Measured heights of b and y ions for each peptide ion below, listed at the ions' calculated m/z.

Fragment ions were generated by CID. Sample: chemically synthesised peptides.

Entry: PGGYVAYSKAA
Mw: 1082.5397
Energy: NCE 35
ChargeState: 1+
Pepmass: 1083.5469
mz_array: [375.1663, 376.2191, 474.2347, 539.2824, 545.2719, 610.3195, 708.3351, 709.3879, 795.3672, 872.4512, 923.4622, 929.4727, 986.4942, 994.4993]
intensity_array: [78, 14, 123, 58, 232, 114, 434, 64, 240, 18, 999, 68, 28, 932]
ion: ["b4", "y4", "b5", "y5", "b6", "y6", "b7", "y7", "b8", "y8", "b9", "y9", "y10", "b10"]

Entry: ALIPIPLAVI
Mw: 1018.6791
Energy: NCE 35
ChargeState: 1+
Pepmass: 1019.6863
mz_array: [302.2074, 395.2653, 415.2915, 508.3493, 512.3442, 605.4021, 625.4283, 718.4861, 722.4811, 789.5233, 835.5651, 888.5917, 948.6492]
intensity_array: [3, 37, 1, 72, 661, 41, 12, 117, 999, 253, 139, 715, 1]
ion: ["y3", "b4", "y4", "b5", "y5", "b6", "y6", "b7", "y7", "b8", "y8", "b9", "y9"]

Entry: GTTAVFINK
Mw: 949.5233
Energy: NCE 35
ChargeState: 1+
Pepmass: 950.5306
mz_array: [331.1612, 374.2398, 430.2296, 521.3082, 577.2980, 620.3766, 690.3821, 691.4138, 792.4614, 804.4250, 893.5091]
intensity_array: [45, 275, 116, 999, 367, 261, 321, 247, 148, 137, 17]
ion: ["b4", "y3", "b5", "y4", "b6", "y5", "b7", "y6", "y7", "b8", "y8"]

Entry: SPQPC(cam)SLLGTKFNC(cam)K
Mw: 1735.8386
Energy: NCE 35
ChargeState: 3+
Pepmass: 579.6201
mz_array: [185.0921, 211.0968, 284.6310, 307.1435, 313.1506, 348.6785, 399.2024, 410.2034, 421.1864, 427.7131, 484.2551, 540.7972, 568.2548, 570.2341, 584.3132, 585.3028, 657.2661, 658.8370, 664.3285, 696.3497, 712.8549, 715.8585, 770.3502, 776.8842, 795.8738, 797.3975, 825.4105, 854.4189, 883.4342, 940.4557, 967.5030, 1041.5034, 1080.5870, 1167.6190, 1169.5983, 1327.6497]
intensity_array: [16, 5, 1, 4, 17, 6, 16, 3, 5, 53, 44, 31, 75, 137, 45, 9, 7, 9, 51, 12, 999, 9, 22, 112, 5, 12, 8, 24, 8, 7, 13, 2, 1, 3, 1, 1]
ion: ["b2", "y3²⁺", "y4²⁺", "y2", "b3", "y5²⁺", "y6²⁺", "b4", "y3", "y7²⁺", "y8²⁺", "y9²⁺", "y4", "b5", "y10²⁺", "b11²⁺", "b6", "b12²⁺", "y11²⁺", "y5", "y12²⁺", "b13²⁺", "b7", "y13²⁺", "b14²⁺", "y6", "y14²⁺", "y7", "b8", "b9", "y8", "b10", "y9", "y10", "b11", "y11"]

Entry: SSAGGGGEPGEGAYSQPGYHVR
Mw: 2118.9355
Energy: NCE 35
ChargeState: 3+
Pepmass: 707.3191
mz_array: [206.1268, 246.1084, 274.1874, 287.6584, 303.1299, 316.1692, 360.1514, 364.6956, 411.2463, 417.1729, 472.2408, 474.1943, 553.7725, 574.3096, 589.2911, 603.2369, 617.8018, 631.3311, 700.2897, 728.3839, 757.3111, 759.3602, 823.8815, 852.3923, 856.4424, 880.9030, 886.3537, 909.4137, 923.8850, 937.9244, 943.3752, 943.4744, 973.4192, 973.4430, 1014.4123, 1106.5377, 1177.4756, 1177.5748, 1234.5963, 1264.5077, 1392.5663, 1420.6604, 1489.6190, 1517.7131, 1546.6405, 1709.7037]
intensity_array: [1, 7, 5, 1, 20, 1, 14, 46, 30, 9, 8, 6, 14, 7, 13, 90, 21, 10, 2, 138, 3, 999, 88, 292, 13, 424, 14, 526, 3, 859, 29, 29, 269, 269, 27, 10, 10, 10, 4, 2, 6, 1, 1, 2, 1, 1]
ion: ["y3²⁺", "b3", "y2", "y4²⁺", "b4", "y5²⁺", "b5", "y6²⁺", "y3", "b6", "y8²⁺", "b7", "y9²⁺", "y4", "y10²⁺", "b8", "y11²⁺", "y5", "b9", "y6", "b10", "y14²⁺", "y15²⁺", "y16²⁺", "y7", "y17²⁺", "b11", "y18²⁺", "b20²⁺", "y19²⁺", "b12", "y8", "b21²⁺", "y20²⁺", "b13", "y9", "b14", "y10", "y11", "b15", "b16", "y13", "b17", "y14", "b18", "b19"]

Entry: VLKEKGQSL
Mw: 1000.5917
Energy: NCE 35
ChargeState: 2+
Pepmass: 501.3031
mz_array: [213.1598, 219.1339, 266.6581, 299.6998, 328.2105, 331.1794, 341.2547, 347.1925, 395.2269, 404.2140, 435.7558, 451.7689, 470.2973, 532.3090, 598.3923, 655.4138, 661.3515, 783.4723, 789.4465, 870.5043, 902.5306]
intensity_array: [156, 91, 1, 1, 2, 1, 36, 6, 999, 26, 84, 518, 118, 128, 80, 16, 415, 112, 768, 12, 33]
ion: ["b2", "y2", "y5²⁺", "b5²⁺", "b6²⁺", "y6²⁺", "b3", "y3", "y7²⁺", "y4", "b8²⁺", "y8²⁺", "b4", "y5", "b5", "b6", "y6", "b7", "y7", "b8", "y8"]

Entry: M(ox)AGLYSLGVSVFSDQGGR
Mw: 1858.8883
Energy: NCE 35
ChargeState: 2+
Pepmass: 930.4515
mz_array: [276.1013, 289.1619, 389.1853, 417.2205, 476.7278, 526.2620, 532.2474, 552.2487, 554.7727, 611.3148, 619.2794, 639.2807, 736.3624, 752.3647, 766.3478, 809.3862, 821.4152, 856.9338, 865.4163, 908.4546, 952.4483, 995.4866, 1051.5167, 1094.5551, 1108.5382, 1221.6222, 1241.6234, 1308.6543, 1328.6555, 1443.6825, 1471.7175, 1571.7410, 1584.8016, 1628.7625, 1641.8231, 1685.7839, 1712.8602]
intensity_array: [18, 19, 41, 69, 12, 14, 87, 127, 41, 31, 970, 128, 33, 148, 457, 117, 135, 57, 243, 646, 757, 49, 108, 132, 719, 222, 999, 326, 30, 14, 150, 46, 18, 13, 5, 35, 55]
ion: ["b3", "y3", "b4", "y4", "y9²⁺", "y10²⁺", "y5", "b5", "y11²⁺", "y12²⁺", "y6", "b6", "y14²⁺", "b7", "y7", "b8", "y16²⁺", "y17²⁺", "y8", "b9", "y9", "b10", "y10", "b11", "y11", "y12", "b12", "y13", "b13", "b14", "y14", "b15", "y15", "b16", "y16", "b17", "y17"]

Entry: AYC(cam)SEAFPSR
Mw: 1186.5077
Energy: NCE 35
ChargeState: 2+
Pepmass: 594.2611
mz_array: [175.1190, 235.1077, 262.1510, 289.1583, 353.6796, 359.2037, 395.1384, 397.1956, 477.2109, 482.1704, 506.2722, 558.7426, 577.3093, 611.2130, 682.2501, 706.3519, 793.3839, 829.3185, 926.3713, 953.4146, 1013.4033]
intensity_array: [8, 53, 19, 1, 1, 999, 204, 2, 537, 30, 623, 44, 388, 133, 400, 110, 377, 763, 28, 223, 18]
ion: ["y1", "b2", "y2", "y5²⁺", "y6²⁺", "y3", "b3", "y7²⁺", "y8²⁺", "b4", "y4", "y9²⁺", "y5", "b5", "b6", "y6", "y7", "b7", "b8", "y8", "b9"]